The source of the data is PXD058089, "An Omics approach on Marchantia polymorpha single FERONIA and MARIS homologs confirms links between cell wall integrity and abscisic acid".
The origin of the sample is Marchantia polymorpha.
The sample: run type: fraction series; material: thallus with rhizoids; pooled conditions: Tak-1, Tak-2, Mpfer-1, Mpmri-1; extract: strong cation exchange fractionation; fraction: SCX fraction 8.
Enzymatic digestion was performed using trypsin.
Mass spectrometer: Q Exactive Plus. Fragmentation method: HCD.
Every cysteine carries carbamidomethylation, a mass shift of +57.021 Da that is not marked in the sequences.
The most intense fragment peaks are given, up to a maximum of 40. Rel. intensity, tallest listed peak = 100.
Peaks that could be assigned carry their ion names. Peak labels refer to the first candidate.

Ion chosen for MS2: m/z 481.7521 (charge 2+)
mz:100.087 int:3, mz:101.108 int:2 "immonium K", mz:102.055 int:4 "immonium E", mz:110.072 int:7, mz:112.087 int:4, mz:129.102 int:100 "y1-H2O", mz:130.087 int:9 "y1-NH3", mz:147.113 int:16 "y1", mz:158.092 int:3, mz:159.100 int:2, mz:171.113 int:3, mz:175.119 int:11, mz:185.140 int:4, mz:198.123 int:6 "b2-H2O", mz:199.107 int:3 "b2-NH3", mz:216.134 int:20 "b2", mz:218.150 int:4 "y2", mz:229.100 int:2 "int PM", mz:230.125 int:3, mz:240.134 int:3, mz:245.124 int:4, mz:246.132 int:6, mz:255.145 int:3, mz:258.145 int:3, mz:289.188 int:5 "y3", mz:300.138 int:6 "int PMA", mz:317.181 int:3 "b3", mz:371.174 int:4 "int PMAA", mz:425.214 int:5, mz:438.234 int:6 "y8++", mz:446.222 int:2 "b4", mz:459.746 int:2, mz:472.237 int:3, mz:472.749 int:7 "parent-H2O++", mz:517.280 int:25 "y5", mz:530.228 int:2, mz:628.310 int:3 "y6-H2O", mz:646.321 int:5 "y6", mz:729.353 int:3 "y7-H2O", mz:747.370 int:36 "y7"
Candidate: SKTEPMAAK
Estimated probability: 99%
Chemical formula: C40H71N11O14S
Bonds covered: 7 of 8
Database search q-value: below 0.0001
Order taken from the database: P5-M6